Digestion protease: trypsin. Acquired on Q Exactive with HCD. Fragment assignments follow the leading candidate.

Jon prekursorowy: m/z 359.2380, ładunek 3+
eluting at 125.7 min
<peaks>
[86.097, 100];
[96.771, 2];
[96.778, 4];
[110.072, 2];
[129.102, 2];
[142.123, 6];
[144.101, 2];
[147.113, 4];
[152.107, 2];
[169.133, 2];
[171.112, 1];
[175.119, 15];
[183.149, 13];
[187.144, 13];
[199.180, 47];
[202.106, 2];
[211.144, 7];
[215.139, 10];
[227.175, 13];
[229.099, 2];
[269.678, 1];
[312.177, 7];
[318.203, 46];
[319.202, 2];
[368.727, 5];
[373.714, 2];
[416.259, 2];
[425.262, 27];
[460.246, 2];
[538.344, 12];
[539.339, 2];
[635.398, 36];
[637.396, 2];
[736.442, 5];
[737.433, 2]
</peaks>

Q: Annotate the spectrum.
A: {"86.10": "imm L/I", "199.18": "a2", "318.20": "y5++", "635.40": "y5", "425.26": "y3", "175.12": "y1", "187.14": "int. LT-CO", "183.15": "int. PI-CO", "227.18": "b2", "538.34": "precursor++", "215.14": "int. LT", "211.14": "int. PI", "312.18": "y2", "368.73": "y6++", "736.44": "y6", "737.43": "y6 13C", "416.26": "y7-H2O++", "110.07": "imm H", "269.68": "y4++"}

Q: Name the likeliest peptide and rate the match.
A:
- LILTPIIHR: 0.99

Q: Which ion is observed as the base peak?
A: m/z: 86.097 | Ion: imm L/I | Description: the immonium ion of leucine or isoleucine